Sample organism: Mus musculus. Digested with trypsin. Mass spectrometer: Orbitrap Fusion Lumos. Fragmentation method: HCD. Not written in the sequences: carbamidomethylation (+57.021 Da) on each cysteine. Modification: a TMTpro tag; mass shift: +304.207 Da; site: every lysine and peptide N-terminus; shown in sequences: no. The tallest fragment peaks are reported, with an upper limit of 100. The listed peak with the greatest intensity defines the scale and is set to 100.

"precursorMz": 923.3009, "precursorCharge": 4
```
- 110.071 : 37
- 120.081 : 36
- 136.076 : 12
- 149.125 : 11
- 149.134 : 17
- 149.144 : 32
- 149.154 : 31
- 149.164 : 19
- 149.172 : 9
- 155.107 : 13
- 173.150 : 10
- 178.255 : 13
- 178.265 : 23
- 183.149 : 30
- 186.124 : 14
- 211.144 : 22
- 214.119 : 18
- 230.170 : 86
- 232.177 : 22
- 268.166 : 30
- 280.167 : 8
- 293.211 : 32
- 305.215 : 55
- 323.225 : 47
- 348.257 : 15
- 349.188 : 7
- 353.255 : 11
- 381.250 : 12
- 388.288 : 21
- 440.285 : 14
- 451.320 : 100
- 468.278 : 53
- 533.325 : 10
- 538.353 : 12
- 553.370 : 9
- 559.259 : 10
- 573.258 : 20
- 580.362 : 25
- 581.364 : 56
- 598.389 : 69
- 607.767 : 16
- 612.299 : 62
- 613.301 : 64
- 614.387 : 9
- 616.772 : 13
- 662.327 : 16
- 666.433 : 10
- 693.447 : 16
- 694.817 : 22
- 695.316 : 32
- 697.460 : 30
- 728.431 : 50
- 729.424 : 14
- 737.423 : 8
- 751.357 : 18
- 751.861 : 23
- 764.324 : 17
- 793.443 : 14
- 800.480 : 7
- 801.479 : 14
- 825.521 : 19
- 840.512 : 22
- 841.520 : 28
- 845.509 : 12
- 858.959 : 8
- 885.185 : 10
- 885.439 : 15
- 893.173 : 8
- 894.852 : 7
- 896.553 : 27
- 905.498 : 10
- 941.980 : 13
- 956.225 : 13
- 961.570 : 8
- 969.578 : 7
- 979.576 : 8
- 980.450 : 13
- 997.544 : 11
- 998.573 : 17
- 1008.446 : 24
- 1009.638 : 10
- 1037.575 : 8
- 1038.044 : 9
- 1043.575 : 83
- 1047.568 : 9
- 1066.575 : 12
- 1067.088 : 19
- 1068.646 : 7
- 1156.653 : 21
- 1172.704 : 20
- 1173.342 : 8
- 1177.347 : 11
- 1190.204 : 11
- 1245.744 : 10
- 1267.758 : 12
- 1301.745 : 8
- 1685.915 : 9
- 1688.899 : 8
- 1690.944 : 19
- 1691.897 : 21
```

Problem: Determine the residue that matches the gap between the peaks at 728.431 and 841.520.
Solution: They sit 113.089 apart, and that matches leucine or isoleucine (L/I) (residue mass 113.084).

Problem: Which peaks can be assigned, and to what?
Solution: 451.320 (y1) | 598.389 (y2) | 697.460 (y3) | 825.521 (y4) | 896.553 (y5) | 1009.638 (y6) | 1172.704 (y7) | 1301.745 (y8) | 1267.758 (y14^2) | 845.509 (y14^3) | 468.278 (b1) | 581.364 (b2) | 728.431 (b3) | 841.520 (b4) | 1043.575 (b6) | 1156.653 (b7) | 998.573 (b18^3) | 440.285 (a1) | 553.370 (a2) | 268.166 (LPG internal) | 801.479 (PGVKD internal) | 120.081 (imm. F) | 136.076 (imm. Y) | 305.215 (tag ion)

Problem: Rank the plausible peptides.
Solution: YLFLSDLPGVKDKEYLAQVFK - secure